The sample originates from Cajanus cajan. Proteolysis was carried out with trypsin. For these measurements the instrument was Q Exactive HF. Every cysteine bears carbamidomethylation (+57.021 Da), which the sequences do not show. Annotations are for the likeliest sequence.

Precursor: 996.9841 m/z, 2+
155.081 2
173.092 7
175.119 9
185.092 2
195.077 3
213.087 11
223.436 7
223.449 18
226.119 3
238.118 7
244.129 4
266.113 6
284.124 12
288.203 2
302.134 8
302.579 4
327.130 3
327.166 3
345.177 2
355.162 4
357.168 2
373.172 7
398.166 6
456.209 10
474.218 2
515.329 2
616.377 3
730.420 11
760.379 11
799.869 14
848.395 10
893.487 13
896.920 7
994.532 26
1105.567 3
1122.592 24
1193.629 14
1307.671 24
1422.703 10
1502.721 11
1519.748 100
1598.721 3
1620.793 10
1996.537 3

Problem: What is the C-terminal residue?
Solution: That is arginine (R).

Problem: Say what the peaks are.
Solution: y1 +R (175.119), y2 +I (288.203), y4 +NL (515.329), y5 +T (616.377), y6 +N (730.420), y7 +Y (893.487), y8 +T (994.532), y9 +Q (1122.592), y10 +A (1193.629), y11 +N (1307.671), y12 +D (1422.703), y13 +P (1519.748), y13++ (760.379), y14 +T (1620.793), b3 +ETA (302.134), b4 +A (373.172), b5 +T (474.218), y9-NH3 (1105.567), y13-NH3 (1502.721), b2-H2O (213.087), b3-H2O (284.124), b4-H2O (355.162), b5-H2O (456.209), a4 (345.177), int(TA-H2O) (155.081), int(TA) (173.092), int(TAA-H2O) (226.119), int(TAA) (244.129), int(PDN) (327.130), int(PDNA) (398.166)

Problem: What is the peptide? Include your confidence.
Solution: ETAATPDNAQTYNTNLIR
Confidence in the match: 0.99
Next best: none found

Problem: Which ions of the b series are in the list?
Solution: b3, b4 and b5.